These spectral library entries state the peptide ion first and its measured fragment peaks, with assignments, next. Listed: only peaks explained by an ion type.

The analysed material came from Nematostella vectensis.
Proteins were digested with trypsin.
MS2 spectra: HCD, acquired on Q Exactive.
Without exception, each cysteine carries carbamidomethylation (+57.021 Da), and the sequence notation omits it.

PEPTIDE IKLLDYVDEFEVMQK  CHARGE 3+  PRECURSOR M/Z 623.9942
129.102 100 y1-H2O
130.086 19 y1-NH3
136.076 71 Imm-Y
147.113 29 y1
201.123 23 internal-LD-CO
217.081 21 internal-DE-CO
229.118 17 internal-LD
231.115 15 internal-VM
242.186 16 b2
245.077 29 internal-DE
249.123 18 internal-EF-CO
257.161 18 y2-H2O
258.144 32 y2-NH3
260.106 18 internal-MQ
275.171 21 y2
277.118 20 internal-EF
406.210 46 y3
505.280 42 y4
634.322 37 y5
746.448 36 b6
781.392 51 y6
910.438 19 y7
960.542 16 b8
1025.457 39 y8
Estimated probability: 0.99

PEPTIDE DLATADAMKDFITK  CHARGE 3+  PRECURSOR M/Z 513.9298
120.081 5 Imm-F
129.102 17 y1-H2O
130.086 7 y1-NH3
145.097 10 internal-AT-CO
147.113 12 y1
155.081 6 internal-AT-H2O
173.092 9 internal-AT
201.123 100 a2
229.118 20 b2
230.150 4 y2-H2O
248.160 14 y2
288.119 4 internal-TAD
359.155 3 internal-ATAD
477.260 4 y8^2+
508.313 4 y4
534.773 5 y9^2+
570.292 10 y10^2+
620.815 11 y11^2+
623.341 5 y5
647.328 6 y12-H2O^2+
656.334 19 y12^2+
751.438 5 y6
882.476 5 y7
953.511 4 y8
1068.535 5 y9
1139.577 4 y10
Estimated probability: 0.99